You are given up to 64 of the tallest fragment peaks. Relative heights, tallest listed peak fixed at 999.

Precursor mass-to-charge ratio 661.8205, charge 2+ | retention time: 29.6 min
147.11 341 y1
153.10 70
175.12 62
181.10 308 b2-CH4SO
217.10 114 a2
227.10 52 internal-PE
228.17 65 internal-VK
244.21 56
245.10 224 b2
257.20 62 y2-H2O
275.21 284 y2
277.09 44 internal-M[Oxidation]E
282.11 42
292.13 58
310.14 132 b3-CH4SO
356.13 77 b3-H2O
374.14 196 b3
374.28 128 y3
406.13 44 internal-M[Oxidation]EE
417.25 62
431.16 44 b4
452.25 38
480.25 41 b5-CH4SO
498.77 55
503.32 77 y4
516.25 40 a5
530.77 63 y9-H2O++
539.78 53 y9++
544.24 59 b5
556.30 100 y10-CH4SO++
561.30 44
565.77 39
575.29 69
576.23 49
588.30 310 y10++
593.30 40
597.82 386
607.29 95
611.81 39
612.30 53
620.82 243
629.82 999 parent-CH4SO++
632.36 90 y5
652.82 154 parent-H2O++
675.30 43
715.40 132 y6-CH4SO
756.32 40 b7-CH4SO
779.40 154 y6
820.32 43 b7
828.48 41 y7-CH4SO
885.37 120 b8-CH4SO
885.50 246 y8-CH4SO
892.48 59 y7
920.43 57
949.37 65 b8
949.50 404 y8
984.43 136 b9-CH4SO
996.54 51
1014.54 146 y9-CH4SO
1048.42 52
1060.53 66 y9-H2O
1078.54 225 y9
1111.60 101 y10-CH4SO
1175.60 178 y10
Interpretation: M[Oxidation]PEGLM[Oxidation]EEVKK
Assignment confidence: 0.99
Competing matches: -
PTMs: oxidation on M1 and oxidation on M6
Chemical formula: C55H95N13O20S2
Theoretical neutral mass: 1321.6258 Da
Precursor mass error: +0.5 ppm
Bonds covered: 10 of 10
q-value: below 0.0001
Stretches of unproven order: none

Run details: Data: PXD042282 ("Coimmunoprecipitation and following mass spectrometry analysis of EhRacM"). Sample: Entamoeba histolytica HM-1:IMSS. Sample details: strain: HM-1:IMSS; material: trophozoites; genotype: empty vector (pEhEx-HA mock); treatment: DSP crosslinking; medium: BIS medium; extract: anti-HA co-immunoprecipitation eluate. Digested with trypsin. The data come from Orbitrap Fusion Lumos.